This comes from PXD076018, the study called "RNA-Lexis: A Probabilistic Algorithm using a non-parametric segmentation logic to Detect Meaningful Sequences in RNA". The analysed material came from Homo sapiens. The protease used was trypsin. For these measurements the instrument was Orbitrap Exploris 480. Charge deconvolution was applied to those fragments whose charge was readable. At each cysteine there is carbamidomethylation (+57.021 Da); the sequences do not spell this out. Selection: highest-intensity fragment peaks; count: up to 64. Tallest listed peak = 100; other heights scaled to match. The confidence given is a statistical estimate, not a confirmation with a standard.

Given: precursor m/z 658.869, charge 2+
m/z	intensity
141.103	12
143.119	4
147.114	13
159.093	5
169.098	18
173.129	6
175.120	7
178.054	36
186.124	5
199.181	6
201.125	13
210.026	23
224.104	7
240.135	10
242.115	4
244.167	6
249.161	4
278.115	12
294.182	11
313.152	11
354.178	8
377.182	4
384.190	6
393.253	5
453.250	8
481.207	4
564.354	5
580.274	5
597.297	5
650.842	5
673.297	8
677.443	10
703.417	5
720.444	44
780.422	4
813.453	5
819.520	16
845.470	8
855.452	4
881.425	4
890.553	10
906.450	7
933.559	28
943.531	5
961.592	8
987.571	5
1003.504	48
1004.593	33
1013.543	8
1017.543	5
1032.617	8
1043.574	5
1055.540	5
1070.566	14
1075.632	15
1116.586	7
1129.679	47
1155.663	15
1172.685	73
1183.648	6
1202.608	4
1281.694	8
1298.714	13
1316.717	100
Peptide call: GSPAANVGVK[Carbamyl]VFK (probable)
Monoisotopic mass: 1315.7248 Da | Intensity explained: 39% | Bond coverage: 10 of 12 | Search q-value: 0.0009 | Organism: Bos taurus | Measured neutral mass: 1315.723 Da | Stretches of unproven order: G1-S2, G8-V9
Peak identities: {"y_1": 147.114, "y_2": 294.182, "y_3": 393.253, "y_4": 564.354, "y_6": 720.444, "y_7": 819.520, "y_8": 933.559, "y_9": 1004.593, "y_10": 1075.632, "y_11": 1172.685, "b_3": 242.115, "b_4": 313.152, "b_5": 384.190, "b_7": 597.297, "y_6-NH3": 703.417, "y_9-NH3": 987.571, "y_11-NH3": 1155.663, "b_3-H2O": 224.104, "b_6-NH3": 481.207, "b_7-NH3": 580.274, "int. PAA": 240.135, "int. PAAN": 354.178, "int. PAANV": 453.250}